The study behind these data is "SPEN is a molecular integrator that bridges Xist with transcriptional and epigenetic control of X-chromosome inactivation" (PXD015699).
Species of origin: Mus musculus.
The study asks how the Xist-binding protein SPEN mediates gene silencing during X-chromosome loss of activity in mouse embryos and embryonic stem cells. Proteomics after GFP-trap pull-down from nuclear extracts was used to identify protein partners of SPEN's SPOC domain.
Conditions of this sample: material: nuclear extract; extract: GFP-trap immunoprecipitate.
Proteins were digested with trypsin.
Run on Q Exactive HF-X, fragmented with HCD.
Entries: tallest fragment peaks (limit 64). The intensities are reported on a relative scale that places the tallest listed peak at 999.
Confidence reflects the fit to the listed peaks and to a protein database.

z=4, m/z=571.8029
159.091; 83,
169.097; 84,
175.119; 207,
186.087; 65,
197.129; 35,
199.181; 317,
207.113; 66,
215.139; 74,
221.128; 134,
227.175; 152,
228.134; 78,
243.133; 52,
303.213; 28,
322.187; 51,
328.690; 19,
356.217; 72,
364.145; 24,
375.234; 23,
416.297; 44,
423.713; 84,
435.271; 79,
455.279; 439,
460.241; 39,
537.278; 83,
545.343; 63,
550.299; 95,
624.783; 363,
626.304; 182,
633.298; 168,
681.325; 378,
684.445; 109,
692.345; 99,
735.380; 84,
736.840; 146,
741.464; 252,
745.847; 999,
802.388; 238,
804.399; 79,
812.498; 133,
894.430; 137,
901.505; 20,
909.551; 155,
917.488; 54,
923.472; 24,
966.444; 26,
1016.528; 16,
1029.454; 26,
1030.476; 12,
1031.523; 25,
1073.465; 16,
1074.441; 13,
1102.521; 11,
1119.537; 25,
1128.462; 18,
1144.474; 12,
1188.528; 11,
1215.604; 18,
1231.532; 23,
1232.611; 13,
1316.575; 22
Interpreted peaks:
  175.119 y1
  626.304 b5
  692.345 b12^2
  159.091 imm W
  545.343 y4
  416.297 y3
  303.213 y2
  1119.537 y9
  901.505 y7
  328.690 y5-H2O^2
  1215.604 y10-NH3
  1016.528 y8
  1232.611 y10
  1102.521 y9-NH3
Possible sequences:
1) RPAWDLKGQLCDLNEELKR | highly likely
Error: +1.4 ppm
Matched intensity: 13%
Neutral mass: 2283.182 Da